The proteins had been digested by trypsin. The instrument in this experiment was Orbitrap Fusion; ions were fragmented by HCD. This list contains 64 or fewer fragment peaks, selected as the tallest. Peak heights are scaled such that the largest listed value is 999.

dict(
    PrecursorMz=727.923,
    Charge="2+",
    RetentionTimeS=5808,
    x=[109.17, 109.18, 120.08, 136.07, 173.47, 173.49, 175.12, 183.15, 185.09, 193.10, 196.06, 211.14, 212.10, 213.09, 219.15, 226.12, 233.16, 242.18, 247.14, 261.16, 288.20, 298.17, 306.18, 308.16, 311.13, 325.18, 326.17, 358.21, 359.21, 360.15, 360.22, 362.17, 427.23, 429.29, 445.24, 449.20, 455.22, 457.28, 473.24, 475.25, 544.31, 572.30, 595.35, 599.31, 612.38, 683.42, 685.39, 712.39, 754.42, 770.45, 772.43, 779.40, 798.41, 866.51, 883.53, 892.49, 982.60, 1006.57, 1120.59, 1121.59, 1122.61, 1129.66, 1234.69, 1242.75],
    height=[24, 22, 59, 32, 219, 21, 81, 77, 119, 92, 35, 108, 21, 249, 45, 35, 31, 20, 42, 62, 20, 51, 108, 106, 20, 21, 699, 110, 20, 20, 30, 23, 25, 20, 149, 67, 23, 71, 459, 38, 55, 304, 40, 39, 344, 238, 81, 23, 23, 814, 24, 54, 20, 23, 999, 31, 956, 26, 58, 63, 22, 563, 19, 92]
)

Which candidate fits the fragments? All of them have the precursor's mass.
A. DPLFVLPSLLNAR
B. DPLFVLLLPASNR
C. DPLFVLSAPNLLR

Answer: C, DPLFVLSAPNLLR.

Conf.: 99%
Matched peaks:
F immonium: 120.08
y1: 175.12
PL-CO internal: 183.15
a2: 185.09
PL internal: 211.14
PN internal: 212.10
b2: 213.09
FV-CO internal: 219.15
LF-CO internal: 233.16
FV internal: 247.14
LF internal: 261.16
y2: 288.20
a3: 298.17
b3-H2O: 308.16
PNL internal: 325.18
b3: 326.17
PLF internal: 358.21
LFV internal: 360.22
a4: 445.24
b4-H2O: 455.22
PLFV internal: 457.28
b4: 473.24
a5: 544.31
b5: 572.30
y5-NH3: 595.35
y5: 612.38
y6: 683.42
b6: 685.39
y7: 770.45
y8-NH3: 866.51
y8: 883.53
y9: 982.60
y10: 1129.66
y11: 1242.75